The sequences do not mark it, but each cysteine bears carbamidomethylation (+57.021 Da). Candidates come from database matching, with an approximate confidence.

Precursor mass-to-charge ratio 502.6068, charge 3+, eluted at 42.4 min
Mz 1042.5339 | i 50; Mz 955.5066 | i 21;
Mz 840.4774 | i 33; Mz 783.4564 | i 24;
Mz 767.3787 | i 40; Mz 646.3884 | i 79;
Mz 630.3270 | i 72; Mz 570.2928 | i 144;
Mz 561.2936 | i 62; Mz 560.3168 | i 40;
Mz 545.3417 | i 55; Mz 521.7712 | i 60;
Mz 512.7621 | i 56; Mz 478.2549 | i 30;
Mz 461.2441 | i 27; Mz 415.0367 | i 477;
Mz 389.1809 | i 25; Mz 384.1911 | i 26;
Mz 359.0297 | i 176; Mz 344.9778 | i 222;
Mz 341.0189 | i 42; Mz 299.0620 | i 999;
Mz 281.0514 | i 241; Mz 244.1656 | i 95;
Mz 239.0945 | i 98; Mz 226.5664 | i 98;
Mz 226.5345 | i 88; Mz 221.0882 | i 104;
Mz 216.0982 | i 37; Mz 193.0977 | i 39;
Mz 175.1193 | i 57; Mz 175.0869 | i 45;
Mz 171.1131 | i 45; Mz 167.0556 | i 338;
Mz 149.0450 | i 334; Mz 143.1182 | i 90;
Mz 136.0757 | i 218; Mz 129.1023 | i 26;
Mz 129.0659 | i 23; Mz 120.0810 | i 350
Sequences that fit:
- GIAAIEAIHPSAAER, probability 90%
Modified residues: none | Theoretical neutral mass: 1504.7998 Da | Matched intensity: 6% | Cleavages seen: 4 of 14 | Neutral mass: 1504.799 Da | Order taken from the database: G1-I2, A3-I8, P10-E14
Fragment ions: 175.1193: y1, 630.3270: y6, 767.3787: y7, 384.1911: y7^2+, 171.1131: b2, 143.1182: a2

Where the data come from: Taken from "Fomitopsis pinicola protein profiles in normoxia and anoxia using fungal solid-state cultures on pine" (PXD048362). The origin of the sample is Fomitopsis pinicola. For digestion, trypsin was used. MS used: Orbitrap Exploris 480.